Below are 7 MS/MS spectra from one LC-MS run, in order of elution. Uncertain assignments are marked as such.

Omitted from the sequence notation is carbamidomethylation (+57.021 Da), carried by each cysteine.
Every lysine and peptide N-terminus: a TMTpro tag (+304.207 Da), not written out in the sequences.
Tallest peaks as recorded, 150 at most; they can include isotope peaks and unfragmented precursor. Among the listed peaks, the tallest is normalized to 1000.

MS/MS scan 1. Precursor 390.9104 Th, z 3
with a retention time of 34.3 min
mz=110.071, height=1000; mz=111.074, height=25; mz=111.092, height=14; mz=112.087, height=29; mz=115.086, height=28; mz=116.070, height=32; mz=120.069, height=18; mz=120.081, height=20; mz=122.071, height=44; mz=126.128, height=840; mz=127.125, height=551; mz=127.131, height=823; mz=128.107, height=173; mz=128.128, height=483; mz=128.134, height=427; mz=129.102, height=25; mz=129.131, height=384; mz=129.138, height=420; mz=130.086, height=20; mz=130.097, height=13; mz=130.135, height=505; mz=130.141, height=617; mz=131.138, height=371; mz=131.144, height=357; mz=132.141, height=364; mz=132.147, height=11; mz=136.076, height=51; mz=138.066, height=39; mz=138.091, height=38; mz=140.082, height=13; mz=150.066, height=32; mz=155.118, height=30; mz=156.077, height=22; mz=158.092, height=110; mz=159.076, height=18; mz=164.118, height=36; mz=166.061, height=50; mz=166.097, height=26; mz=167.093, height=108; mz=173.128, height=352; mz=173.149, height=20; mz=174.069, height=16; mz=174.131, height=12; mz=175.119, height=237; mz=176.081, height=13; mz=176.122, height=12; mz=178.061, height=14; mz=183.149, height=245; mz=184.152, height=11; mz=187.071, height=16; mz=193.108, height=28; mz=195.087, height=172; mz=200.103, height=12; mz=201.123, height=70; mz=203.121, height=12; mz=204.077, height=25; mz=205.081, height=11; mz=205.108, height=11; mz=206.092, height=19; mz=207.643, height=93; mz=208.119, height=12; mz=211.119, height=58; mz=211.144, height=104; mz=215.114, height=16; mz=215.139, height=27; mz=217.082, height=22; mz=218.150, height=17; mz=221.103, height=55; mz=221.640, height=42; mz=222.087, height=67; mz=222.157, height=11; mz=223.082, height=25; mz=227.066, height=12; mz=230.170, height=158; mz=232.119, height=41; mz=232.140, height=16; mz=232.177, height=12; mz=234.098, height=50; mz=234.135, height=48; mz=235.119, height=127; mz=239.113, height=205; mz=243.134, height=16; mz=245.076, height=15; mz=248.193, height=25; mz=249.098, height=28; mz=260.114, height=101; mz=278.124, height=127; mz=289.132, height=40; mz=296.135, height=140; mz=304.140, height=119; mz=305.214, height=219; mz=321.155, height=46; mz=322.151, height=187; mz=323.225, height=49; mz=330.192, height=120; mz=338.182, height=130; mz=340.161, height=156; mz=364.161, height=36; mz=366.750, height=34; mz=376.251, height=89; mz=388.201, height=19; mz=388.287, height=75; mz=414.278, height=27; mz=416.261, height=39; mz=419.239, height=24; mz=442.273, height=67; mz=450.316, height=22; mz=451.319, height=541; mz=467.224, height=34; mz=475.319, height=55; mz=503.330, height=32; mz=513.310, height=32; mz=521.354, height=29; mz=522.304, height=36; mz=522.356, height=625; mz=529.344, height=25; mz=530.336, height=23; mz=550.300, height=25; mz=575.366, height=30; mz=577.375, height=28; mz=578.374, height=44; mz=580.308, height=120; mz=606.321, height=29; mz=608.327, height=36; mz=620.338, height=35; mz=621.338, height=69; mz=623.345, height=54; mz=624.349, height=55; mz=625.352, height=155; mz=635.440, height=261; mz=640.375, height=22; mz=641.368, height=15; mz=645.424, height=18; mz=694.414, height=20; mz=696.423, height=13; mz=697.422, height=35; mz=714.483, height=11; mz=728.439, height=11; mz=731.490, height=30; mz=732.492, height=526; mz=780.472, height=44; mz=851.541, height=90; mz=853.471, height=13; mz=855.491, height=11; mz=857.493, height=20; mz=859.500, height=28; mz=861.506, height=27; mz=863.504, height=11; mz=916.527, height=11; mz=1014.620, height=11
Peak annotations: -
Likeliest peptide: unknown

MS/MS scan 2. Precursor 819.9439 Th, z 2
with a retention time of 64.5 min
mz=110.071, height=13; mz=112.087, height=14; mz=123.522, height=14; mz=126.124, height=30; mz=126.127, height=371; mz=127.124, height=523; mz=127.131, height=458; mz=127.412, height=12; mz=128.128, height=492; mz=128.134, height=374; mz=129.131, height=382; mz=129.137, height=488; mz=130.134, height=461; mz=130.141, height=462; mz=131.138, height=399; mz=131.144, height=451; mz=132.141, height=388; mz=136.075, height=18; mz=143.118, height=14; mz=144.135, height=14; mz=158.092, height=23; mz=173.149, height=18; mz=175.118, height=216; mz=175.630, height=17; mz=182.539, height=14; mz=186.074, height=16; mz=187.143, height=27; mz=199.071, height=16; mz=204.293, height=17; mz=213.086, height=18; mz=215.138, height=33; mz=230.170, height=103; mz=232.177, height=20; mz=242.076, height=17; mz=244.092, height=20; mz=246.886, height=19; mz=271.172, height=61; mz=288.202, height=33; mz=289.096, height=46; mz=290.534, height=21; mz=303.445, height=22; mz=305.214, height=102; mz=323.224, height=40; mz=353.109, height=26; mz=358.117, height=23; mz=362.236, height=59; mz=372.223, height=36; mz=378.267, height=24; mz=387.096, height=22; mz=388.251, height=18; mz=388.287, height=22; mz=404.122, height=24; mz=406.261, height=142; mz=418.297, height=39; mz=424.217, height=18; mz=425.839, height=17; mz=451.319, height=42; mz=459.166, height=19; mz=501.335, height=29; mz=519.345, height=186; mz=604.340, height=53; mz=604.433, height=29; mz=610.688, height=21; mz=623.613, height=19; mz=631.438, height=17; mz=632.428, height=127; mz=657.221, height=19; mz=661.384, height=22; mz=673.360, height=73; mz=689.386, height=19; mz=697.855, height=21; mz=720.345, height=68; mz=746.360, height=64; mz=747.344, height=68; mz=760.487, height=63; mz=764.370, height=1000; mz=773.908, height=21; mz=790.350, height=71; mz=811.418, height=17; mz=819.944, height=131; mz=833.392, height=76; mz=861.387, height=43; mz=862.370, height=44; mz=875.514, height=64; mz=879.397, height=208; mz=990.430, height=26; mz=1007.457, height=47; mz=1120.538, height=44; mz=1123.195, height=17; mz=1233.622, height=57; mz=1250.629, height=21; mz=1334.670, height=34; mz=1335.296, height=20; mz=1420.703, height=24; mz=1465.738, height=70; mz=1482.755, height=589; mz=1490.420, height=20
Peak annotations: y1 at 175.12 | y2 at 288.20 | y6 at 604.34 | y7 at 764.37 | y8 at 879.40 | y9 at 1007.46 | y10 at 1120.54 | y11 at 1233.62 | b1 at 406.26 | b2 at 519.35 | b3 at 632.43 | b4 at 760.49 | b5 at 875.51 | b9 at 1250.63 | y1-NH3 at 158.09 | y2-NH3 at 271.17 | y3-NH3 at 372.22 | y7-H2O at 746.36 | y7-NH3 at 747.34 | y8-H2O at 861.39 | y8-NH3 at 862.37 | y9-NH3 at 990.43 | b2-H2O at 501.34 | a1 at 378.27 | a3 at 604.43 | prec^2 at 819.94 | int(TI-CO) at 187.14 | int(TI) at 215.14 | int(QN(deam)) at 244.09 | int(CGA) at 289.10 | int(QN(deam)C) at 404.12 | Imm-R-NH3 at 112.09 | intact tag at 305.21 | tag reporter at 126.12 | tag reporter at 126.13 | tag reporter at 127.12 | tag reporter at 127.13 | tag reporter at 128.13 | tag reporter at 128.13 | tag reporter at 129.13 | tag reporter at 129.14 | tag reporter at 130.13 | tag reporter at 130.14 | tag reporter at 131.14 | tag reporter at 131.14 | tag reporter at 132.14
Likeliest peptide: TLIQN(deam)CGASTIR
Estimated confidence: near certain

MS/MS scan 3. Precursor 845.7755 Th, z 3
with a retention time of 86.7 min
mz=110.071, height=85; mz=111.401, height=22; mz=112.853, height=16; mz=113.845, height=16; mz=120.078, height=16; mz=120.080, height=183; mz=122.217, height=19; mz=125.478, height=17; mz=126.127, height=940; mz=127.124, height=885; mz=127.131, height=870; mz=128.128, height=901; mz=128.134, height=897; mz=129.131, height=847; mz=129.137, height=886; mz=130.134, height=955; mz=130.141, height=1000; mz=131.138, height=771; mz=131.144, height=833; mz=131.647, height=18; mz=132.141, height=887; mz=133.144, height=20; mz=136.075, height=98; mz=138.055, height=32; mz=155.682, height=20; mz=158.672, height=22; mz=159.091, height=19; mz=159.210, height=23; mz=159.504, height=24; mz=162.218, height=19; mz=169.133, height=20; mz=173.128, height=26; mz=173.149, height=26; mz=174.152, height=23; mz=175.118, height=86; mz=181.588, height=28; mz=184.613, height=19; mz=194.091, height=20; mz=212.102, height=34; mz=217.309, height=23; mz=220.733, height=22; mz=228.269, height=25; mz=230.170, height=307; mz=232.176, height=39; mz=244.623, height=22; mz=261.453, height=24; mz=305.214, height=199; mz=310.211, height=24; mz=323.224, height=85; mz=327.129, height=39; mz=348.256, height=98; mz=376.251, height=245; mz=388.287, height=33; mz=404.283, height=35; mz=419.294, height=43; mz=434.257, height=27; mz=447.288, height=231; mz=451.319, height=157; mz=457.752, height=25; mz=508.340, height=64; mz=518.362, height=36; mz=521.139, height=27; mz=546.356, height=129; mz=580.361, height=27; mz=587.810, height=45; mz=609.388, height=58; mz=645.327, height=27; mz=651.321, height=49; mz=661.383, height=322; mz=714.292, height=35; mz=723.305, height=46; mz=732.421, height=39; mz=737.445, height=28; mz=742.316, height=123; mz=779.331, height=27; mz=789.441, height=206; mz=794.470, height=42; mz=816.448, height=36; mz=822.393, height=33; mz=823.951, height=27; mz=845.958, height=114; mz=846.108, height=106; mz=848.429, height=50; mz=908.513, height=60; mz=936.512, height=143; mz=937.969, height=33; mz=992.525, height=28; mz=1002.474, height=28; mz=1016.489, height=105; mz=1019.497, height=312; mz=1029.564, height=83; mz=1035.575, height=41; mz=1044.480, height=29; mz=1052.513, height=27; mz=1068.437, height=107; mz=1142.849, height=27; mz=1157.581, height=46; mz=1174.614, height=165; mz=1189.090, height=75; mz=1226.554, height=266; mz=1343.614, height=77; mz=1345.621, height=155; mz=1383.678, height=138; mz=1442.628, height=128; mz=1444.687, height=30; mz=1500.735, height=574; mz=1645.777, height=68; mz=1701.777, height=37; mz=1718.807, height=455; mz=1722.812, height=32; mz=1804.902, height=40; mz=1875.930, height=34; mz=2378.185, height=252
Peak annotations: y1 at 451.32 | y2 at 508.34 | y3 at 609.39 | y4 at 737.45 | y5 at 794.47 | y9^2 at 645.33 | y11 at 1500.74 | y15^2 at 937.97 | b1 at 376.25 | b2 at 447.29 | b3 at 546.36 | b4 at 661.38 | b5 at 732.42 | b6 at 789.44 | b7 at 936.51 | b8 at 1035.58 | b11 at 1383.68 | a1 at 348.26 | a2 at 419.29 | a3 at 518.36 | a7 at 908.51 | Imm-F at 120.08 | intact tag at 305.21 | tag reporter at 126.13 | tag reporter at 127.12 | tag reporter at 127.13 | tag reporter at 128.13 | tag reporter at 128.13 | tag reporter at 129.13 | tag reporter at 129.14 | tag reporter at 130.13 | tag reporter at 130.14 | tag reporter at 131.14 | tag reporter at 131.14 | tag reporter at 132.14 | tag reporter at 133.14
Likeliest peptide: AAVDAGFVPNDMQVGQTGK plus a sodium ion in place of a proton (+21.982 Da), site not determined
Estimated confidence: very likely

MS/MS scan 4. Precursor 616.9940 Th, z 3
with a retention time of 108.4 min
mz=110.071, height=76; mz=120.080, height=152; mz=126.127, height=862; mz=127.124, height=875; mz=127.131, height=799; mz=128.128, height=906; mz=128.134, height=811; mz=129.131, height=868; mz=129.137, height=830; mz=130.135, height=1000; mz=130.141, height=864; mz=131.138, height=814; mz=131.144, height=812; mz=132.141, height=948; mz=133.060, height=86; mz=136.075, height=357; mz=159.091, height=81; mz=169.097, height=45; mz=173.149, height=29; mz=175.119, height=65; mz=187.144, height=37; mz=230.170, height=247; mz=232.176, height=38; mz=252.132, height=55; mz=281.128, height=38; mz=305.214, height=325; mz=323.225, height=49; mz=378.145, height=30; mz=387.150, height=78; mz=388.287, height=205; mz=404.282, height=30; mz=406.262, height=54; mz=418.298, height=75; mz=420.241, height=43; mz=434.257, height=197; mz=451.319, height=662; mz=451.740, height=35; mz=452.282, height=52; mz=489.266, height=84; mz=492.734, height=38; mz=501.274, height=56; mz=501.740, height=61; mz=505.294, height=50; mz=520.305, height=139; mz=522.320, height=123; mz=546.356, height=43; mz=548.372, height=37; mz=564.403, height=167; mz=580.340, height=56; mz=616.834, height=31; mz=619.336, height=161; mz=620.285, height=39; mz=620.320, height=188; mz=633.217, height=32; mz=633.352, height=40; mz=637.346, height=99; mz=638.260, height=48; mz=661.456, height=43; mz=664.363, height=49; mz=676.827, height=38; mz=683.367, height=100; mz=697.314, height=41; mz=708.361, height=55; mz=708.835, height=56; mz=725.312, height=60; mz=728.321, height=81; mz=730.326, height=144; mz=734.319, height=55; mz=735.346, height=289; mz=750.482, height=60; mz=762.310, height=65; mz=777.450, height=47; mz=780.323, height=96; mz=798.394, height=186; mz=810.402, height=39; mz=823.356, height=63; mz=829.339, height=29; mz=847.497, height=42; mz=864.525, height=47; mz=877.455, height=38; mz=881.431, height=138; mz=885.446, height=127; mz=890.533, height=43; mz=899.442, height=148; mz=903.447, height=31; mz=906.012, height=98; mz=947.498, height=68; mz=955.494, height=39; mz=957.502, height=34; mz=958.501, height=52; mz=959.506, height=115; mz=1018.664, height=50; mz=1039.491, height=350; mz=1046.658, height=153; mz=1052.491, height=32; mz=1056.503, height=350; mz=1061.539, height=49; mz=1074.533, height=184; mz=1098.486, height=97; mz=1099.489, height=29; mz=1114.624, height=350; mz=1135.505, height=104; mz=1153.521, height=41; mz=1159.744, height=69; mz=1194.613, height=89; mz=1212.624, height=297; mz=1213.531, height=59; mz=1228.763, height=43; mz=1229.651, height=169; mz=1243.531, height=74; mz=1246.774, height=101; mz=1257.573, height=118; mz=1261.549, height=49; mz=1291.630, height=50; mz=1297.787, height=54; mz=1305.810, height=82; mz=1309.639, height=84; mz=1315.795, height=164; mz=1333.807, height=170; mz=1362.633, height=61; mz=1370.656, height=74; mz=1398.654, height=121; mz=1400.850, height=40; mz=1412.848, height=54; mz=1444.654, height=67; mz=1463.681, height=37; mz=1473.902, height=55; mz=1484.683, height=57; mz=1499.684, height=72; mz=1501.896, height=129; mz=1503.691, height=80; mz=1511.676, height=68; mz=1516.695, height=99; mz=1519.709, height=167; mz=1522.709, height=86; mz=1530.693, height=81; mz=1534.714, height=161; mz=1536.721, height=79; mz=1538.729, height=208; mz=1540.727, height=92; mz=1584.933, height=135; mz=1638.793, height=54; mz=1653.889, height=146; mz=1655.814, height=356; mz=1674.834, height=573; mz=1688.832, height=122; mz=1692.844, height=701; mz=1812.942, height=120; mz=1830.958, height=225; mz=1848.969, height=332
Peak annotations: -
Likeliest peptide: not identified

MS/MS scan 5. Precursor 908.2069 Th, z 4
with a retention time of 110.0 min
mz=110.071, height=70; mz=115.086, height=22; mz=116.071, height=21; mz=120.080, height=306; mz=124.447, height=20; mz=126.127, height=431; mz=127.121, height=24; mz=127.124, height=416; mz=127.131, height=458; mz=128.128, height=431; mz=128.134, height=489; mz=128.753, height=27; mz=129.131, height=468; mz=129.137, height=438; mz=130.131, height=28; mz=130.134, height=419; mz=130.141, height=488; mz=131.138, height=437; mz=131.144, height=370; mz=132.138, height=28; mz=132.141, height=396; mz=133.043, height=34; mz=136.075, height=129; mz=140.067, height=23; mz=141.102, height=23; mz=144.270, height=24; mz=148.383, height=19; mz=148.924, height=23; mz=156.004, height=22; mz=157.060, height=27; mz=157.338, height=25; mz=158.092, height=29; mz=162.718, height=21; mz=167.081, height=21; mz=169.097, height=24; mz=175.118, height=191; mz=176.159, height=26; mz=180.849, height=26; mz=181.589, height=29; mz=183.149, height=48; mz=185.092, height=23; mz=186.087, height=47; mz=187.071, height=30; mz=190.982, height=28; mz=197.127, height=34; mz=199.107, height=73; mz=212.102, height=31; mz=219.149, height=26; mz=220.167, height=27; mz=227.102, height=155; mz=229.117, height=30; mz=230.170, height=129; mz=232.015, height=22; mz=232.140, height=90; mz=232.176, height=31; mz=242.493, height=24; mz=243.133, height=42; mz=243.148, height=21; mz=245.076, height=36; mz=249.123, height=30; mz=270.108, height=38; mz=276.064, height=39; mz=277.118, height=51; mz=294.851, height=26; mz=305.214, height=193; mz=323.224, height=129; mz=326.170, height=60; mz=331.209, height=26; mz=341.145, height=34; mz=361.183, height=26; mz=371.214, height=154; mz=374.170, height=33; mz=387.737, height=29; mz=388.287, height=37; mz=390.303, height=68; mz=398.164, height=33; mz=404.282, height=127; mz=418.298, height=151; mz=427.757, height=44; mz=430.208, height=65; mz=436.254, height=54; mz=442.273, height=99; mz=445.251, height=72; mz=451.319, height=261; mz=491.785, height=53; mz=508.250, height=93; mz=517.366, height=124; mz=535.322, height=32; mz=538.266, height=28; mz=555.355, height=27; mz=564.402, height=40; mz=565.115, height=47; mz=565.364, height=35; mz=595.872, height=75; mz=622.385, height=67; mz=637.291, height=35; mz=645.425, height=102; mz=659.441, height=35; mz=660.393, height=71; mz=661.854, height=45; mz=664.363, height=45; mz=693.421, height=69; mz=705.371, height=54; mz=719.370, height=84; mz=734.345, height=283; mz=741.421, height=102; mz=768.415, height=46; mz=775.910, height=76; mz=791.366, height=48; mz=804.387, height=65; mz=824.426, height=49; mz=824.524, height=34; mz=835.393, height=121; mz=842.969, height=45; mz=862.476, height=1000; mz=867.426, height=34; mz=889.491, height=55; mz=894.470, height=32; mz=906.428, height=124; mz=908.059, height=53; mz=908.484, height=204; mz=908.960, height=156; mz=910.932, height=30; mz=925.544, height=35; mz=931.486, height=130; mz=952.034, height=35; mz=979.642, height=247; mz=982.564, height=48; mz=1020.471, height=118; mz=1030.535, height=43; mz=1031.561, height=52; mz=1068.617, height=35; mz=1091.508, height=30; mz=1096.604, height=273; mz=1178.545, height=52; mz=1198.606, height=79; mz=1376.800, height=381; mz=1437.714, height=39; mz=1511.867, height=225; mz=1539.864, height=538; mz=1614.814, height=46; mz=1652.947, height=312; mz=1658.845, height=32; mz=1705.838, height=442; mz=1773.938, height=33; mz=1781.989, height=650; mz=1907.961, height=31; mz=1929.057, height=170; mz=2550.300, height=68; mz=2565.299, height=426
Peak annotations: y1 at 175.12 | y2 at 232.14 | y3 at 361.18 | y4 at 508.25 | y5 at 637.29 | y6 at 734.35 | y7 at 835.39 | y8 at 906.43 | y9 at 1020.47 | y10 at 1091.51 | y11 at 1178.55 | b1 at 418.30 | b3 at 979.64 | b5^2 at 595.87 | b6^2 at 660.39 | b7 at 1376.80 | b8 at 1539.86 | b9 at 1652.95 | b10 at 1781.99 | b11 at 1929.06 | y1-NH3 at 158.09 | a1 at 390.30 | a8 at 1511.87 | int(PNE) at 341.15 | int(PEF) at 374.17 | int(PNEG) at 398.16 | Imm-F at 120.08 | Imm-C(cam) at 133.04 | Imm-Y at 136.08 | intact tag at 305.21 | tag reporter at 126.13 | tag reporter at 127.12 | tag reporter at 127.12 | tag reporter at 127.13 | tag reporter at 128.13 | tag reporter at 128.13 | tag reporter at 129.13 | tag reporter at 129.14 | tag reporter at 130.13 | tag reporter at 130.13 | tag reporter at 130.14 | tag reporter at 131.14 | tag reporter at 131.14 | tag reporter at 132.14 | tag reporter at 132.14
Likeliest peptide: LEKPNEGYLEFFVDCSANATPEFEGR with an M+2 precursor
Estimated confidence: near certain

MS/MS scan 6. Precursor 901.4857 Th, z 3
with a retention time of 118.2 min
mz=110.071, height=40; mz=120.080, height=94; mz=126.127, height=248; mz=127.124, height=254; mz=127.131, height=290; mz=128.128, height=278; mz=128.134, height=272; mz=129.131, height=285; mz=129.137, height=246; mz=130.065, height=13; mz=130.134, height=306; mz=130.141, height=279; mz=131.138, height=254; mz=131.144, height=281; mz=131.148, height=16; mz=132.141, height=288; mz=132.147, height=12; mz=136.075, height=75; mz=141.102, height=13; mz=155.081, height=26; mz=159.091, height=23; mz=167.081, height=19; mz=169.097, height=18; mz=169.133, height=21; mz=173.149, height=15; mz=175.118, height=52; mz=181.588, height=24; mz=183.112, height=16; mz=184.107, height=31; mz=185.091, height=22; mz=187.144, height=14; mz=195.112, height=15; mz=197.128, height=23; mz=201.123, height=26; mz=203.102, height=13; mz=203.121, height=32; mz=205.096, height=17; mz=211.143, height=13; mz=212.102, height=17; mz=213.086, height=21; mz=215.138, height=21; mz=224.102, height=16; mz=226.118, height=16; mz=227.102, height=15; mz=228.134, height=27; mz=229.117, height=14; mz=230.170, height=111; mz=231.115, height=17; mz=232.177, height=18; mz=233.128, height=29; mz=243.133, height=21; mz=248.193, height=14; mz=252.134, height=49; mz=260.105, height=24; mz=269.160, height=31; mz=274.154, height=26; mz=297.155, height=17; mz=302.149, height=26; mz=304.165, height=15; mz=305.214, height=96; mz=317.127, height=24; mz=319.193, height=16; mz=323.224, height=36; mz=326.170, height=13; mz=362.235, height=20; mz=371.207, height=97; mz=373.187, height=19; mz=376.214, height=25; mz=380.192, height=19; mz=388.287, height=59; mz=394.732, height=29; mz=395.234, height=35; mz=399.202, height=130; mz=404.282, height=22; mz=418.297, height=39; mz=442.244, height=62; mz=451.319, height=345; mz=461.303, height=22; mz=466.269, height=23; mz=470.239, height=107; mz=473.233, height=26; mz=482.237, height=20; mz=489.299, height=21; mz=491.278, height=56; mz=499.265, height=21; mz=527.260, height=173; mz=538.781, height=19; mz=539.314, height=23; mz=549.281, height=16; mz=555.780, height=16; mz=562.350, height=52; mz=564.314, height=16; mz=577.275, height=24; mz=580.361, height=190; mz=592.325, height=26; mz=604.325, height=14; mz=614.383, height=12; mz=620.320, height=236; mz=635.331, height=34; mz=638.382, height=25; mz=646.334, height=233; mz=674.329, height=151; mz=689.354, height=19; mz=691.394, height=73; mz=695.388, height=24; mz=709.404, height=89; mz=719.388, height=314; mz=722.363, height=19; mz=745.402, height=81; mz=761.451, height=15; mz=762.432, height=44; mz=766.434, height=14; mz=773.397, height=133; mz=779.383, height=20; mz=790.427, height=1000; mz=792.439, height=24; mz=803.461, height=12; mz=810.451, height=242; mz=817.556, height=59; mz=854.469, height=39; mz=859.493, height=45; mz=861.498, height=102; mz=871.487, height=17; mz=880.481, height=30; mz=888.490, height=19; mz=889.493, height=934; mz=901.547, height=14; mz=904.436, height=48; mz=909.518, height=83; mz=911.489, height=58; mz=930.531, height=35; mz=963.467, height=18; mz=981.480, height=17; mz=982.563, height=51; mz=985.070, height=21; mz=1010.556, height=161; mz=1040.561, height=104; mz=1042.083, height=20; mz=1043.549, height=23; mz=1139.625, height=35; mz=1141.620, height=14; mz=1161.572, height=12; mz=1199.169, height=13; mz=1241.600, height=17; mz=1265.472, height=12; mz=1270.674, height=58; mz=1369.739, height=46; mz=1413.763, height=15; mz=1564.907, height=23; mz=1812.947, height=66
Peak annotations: y1 at 451.32 | y2 at 580.36 | y3 at 709.40 | y4 at 810.45 | y5 at 909.52 | y6 at 1040.56 | y7 at 1139.63 | y14 at 1812.95 | b1 at 362.24 | b2 at 491.28 | b3 at 620.32 | b4 at 719.39 | b5 at 790.43 | b6 at 889.49 | y2-H2O at 562.35 | y3-H2O at 691.39 | y4-H2O at 792.44 | b6-H2O at 871.49 | a3 at 592.33 | a5 at 762.43 | a6 at 861.50 | int(PG) at 155.08 | int(VP-CO) at 169.13 | int(VT-H2O) at 183.11 | int(PP) at 195.11 | int(VP) at 197.13 | int(VT) at 201.12 | int(VM-CO) at 203.12 | int(GF) at 205.10 | int(EV) at 229.12 | int(VM) at 231.12 | int(PPG) at 252.13 | int(PGF) at 302.15 | int(GFV) at 304.17 | int(PGFA) at 373.19 | int(PPGF) at 399.20 | int(PPGFA) at 470.24 | int(PPGFAG) at 527.26 | int(PGFAGF) at 577.28 | Imm-F at 120.08 | intact tag at 305.21 | tag reporter at 126.13 | tag reporter at 127.12 | tag reporter at 127.13 | tag reporter at 128.13 | tag reporter at 128.13 | tag reporter at 129.13 | tag reporter at 129.14 | tag reporter at 130.13 | tag reporter at 130.14 | tag reporter at 131.14 | tag reporter at 131.14 | tag reporter at 131.15 | tag reporter at 132.14 | tag reporter at 132.15
Likeliest peptide: GEEVAVPPGFAGFVMVTEEK with an M+1 precursor
Estimated confidence: near certain

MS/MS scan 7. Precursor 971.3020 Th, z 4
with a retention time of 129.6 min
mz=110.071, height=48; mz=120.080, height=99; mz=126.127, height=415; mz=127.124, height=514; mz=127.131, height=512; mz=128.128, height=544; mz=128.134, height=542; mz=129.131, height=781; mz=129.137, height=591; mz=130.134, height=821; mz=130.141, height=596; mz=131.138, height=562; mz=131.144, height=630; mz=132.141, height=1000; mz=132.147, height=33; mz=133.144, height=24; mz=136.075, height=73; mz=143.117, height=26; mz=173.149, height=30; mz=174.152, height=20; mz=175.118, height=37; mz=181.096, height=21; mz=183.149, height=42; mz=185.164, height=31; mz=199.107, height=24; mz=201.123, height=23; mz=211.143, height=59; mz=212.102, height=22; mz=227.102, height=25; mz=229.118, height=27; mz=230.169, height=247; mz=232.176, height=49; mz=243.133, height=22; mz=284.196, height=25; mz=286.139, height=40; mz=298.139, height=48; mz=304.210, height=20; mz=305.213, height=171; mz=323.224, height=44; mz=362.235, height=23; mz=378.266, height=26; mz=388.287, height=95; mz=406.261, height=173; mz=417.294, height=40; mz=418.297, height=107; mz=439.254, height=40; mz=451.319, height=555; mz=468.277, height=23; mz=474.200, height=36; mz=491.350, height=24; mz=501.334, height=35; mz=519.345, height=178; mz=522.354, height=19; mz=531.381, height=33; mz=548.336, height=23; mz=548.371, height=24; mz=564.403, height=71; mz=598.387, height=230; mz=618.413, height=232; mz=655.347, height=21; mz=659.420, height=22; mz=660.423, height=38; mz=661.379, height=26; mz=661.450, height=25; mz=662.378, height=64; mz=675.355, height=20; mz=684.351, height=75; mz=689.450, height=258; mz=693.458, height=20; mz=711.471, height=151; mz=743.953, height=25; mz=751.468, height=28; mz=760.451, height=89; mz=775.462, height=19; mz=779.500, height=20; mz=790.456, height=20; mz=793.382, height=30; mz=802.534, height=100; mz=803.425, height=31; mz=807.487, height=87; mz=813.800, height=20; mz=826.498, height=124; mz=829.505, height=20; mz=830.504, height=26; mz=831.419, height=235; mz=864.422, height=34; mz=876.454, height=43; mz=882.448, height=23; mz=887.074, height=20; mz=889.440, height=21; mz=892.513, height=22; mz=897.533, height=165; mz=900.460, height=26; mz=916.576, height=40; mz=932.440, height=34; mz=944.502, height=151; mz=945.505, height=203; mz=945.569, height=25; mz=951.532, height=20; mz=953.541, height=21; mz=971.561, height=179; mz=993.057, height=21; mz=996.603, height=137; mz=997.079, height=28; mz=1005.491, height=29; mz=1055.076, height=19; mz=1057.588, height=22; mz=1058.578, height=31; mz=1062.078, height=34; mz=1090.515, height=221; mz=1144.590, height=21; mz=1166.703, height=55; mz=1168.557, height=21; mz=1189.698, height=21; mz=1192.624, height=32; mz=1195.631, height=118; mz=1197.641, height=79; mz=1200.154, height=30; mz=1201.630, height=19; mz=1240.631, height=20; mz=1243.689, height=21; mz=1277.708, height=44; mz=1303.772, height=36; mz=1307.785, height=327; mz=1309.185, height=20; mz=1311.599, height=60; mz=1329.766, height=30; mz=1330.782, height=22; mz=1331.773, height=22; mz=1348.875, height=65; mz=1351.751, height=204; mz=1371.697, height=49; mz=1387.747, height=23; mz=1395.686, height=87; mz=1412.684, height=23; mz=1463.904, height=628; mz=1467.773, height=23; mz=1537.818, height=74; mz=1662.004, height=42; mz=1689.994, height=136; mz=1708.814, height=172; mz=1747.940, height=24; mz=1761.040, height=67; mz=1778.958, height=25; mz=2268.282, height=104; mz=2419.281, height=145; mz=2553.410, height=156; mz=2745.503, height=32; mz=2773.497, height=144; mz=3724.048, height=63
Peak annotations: -
Likeliest peptide: no reliable match

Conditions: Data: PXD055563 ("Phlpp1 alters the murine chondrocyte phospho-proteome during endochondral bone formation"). The sample analysed here came from Mus musculus. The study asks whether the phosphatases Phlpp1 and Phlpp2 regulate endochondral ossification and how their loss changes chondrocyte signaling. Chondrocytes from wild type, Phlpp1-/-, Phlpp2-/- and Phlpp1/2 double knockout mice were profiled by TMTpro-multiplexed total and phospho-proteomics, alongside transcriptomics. Conditions of this sample: material: chondrocytes; extract: total protein (unenriched); fraction: 03. Digested with trypsin. Data acquired on Orbitrap Fusion Lumos.